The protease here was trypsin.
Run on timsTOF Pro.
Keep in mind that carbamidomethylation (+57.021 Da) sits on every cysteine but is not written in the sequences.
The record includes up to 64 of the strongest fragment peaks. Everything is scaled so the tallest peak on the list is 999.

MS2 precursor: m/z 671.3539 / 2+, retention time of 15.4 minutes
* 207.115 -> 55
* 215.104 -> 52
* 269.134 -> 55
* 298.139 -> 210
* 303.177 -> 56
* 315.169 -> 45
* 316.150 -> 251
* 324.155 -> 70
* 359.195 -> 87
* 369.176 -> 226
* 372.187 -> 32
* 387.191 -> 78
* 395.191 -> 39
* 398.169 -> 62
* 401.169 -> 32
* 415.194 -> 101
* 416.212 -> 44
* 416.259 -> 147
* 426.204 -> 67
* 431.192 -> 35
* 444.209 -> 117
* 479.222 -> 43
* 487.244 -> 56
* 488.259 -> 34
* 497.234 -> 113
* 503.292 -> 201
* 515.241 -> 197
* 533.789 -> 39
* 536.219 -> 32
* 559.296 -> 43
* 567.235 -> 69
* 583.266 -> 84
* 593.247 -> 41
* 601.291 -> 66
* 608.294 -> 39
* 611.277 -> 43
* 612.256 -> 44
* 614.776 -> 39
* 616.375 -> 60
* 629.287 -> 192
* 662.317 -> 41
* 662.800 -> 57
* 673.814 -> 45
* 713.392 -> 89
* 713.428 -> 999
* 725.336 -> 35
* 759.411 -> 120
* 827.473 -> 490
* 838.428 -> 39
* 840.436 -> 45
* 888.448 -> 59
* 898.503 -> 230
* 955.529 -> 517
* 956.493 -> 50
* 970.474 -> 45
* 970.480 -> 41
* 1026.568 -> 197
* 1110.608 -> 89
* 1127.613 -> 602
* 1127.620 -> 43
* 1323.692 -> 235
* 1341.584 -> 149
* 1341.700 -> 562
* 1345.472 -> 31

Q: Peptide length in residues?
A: It contains 13 residues.

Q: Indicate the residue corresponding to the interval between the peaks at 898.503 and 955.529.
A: The gap comes to 57.026. The residue that fits is glycine (G), residue mass 57.021.

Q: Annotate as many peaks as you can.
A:
| m/z | ion |
|---|---|
| 303.18 | y2 |
| 416.26 | y3 |
| 503.29 | y4 |
| 616.38 | y5 |
| 713.43 | y6 |
| 827.47 | y7 |
| 898.50 | y8 |
| 955.53 | y9 |
| 1026.57 | y10 |
| 1127.62 | y11 |
| 215.10 | b2 |
| 316.15 | b3 |
| 387.19 | b4 |
| 444.21 | b5 |
| 515.24 | b6 |
| 629.29 | b7 |
| 298.14 | b3-H2O |
| 369.18 | b4-H2O |
| 426.20 | b5-H2O |
| 497.23 | b6-H2O |
| 611.28 | b7-H2O |
| 612.26 | b7-NH3 |
| 359.20 | a4 |
| 416.21 | a5 |
| 601.29 | a7 |

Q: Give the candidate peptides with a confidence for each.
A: N(+0.98)VTAGANPISLQR
Assignment confidence: 90%
Other candidates: nothing close